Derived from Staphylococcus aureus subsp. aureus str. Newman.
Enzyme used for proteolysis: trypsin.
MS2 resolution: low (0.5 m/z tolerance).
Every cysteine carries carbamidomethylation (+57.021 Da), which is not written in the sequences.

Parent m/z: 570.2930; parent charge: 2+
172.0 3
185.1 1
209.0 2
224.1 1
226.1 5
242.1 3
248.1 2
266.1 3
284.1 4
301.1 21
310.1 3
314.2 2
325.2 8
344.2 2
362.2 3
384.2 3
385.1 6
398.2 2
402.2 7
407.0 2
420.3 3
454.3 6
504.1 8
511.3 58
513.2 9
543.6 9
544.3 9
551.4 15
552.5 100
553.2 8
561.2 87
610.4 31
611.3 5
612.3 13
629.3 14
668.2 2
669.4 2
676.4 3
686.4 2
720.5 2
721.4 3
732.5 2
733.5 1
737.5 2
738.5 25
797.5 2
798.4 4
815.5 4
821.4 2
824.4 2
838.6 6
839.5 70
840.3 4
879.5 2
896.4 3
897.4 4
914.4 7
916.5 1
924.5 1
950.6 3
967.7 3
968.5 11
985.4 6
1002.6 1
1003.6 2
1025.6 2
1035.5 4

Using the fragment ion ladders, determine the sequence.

The precursor m/z of 570.2930 at charge 2+ translates to a neutral mass of 1138.571 Da.

The y series is read from the C-terminus and starts from water plus a proton (19.018):
y ion 226.1: +207.1 = an open gap
y ion 325.2: +99.1 = V
y ion 454.3: +129.1 = E
y ion 511.3: +57.0 = G
y ion 610.4: +99.1 = V
y ion 738.5: +128.1 = K/Q
y ion 839.5: +101.0 = T
y ion 968.5: +129.0 = E
From the end of the y ladder to the whole peptide (MH+): 171.1 = possibly G + N (order not shown)

b ladder from the N-terminus, baseline proton = 1.007:
b2 172.0: +171.0 = possibly G + N (order not shown)
b3 301.1: +129.1 = E
b4 402.2: +101.1 = T
b6 629.3: +227.1 = possibly A + R, or K/Q + V, or L/I + N (order not shown)
b7 686.4: +57.1 = G
b8 815.5: +129.1 = E
b9 914.4: +98.9 = V
b10 985.4: +71.0 = A
From the last b ion up to MH+ less water: 136.2 = an open gap

From these steps alone: {171.0}ET(K/Q)VGEVA{136.2}.

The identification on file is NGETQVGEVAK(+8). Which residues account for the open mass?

171.0 = NG (calculated 171.064)
136.2 = K(+8) (calculated 136.109)
The peptide's calculated mass is 1138.571 Da.

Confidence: near certain, 99%
Annotated peaks:
561.2,prec-H2O 2+
839.5,y8
511.3,y5
610.4,y6
738.5,y7
301.1,b3
629.3,b6
612.3,b6-NH3
968.5,y9
513.2,b5-NH3 or y10 2+
325.2,y3
914.4,b9
402.2,b4
385.1,b4-NH3
985.4,b10
454.3,y4
226.1,y2
897.4,b9-NH3
815.5,b8
284.1,b3-NH3
798.4,b8-NH3
420.3,y8 2+
950.6,y9-H2O
172.0,b2
721.4,y7-NH3
896.4,b9-H2O
384.2,b4-H2O
686.4,b7